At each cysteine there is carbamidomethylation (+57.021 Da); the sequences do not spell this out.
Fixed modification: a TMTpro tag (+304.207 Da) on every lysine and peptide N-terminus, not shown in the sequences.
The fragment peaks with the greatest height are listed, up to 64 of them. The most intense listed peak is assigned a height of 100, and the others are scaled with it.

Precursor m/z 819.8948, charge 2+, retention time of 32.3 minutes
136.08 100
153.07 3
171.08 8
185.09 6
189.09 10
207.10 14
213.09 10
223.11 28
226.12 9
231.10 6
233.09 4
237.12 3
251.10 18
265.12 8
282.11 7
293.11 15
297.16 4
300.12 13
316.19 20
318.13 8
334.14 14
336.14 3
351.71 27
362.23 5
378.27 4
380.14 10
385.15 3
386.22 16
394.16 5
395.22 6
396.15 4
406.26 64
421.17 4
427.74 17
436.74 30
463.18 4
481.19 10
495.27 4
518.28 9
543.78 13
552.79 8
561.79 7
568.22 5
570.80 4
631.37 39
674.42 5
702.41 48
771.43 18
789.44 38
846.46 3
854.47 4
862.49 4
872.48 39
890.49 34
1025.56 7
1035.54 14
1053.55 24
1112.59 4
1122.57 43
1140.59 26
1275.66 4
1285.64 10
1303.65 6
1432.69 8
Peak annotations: y2 (207.10), y3 (336.14), b1 (406.26), b3 (631.37), b4 (702.41), b5 (789.44), b6 (890.49), b7 (1053.55), b8 (1140.59), b9 (1303.65), b10 (1432.69), y2-H2O (189.09), y3-H2O (318.13), y4-H2O (481.19), y5-H2O (568.22), b5-H2O (771.43), b6-H2O (872.48), b7-H2O (1035.54), b8-H2O (1122.57), b9-H2O (1285.64), a1 (378.27), a4 (674.42), a6 (862.49), a7 (1025.56), a8 (1112.59), a9 (1275.66), internal-ET-H2O (213.09), internal-YS-CO (223.11), internal-PQ (226.12), internal-ET (231.10), internal-YS-H2O (233.09), internal-TY-CO (237.12), internal-YS (251.10), internal-TY (265.12), internal-YE (293.11), internal-PQA (297.16), internal-SYE (380.14), internal-YET (394.16), immonium Y (136.08)
Candidate sequences:
#1 TPQASTYSYETS [99%]
Modified residues: only the fixed ones
Chemical formula: C65[13C]7H108N14[15N]2O27
Calculated mass: 1637.7745 Da
Share of listed intensity explained: 75%
Bond coverage: 9 of 11
From protein: Microtubule-associated protein 1B (Map1b, P14873)
Measured neutral mass: 1637.775 Da
Peptide ends: one end was not made by the enzyme
Stretches of unproven order: P2-Q3, T11-S12

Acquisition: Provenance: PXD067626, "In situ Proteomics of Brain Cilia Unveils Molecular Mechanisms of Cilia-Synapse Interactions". The sample comes from Mus musculus. Conditions of this sample: extract: streptavidin-enriched biotinylated proteins; fraction: fraction 2. The protein sample was treated with trypsin for digestion. The method of fragmentation was HCD.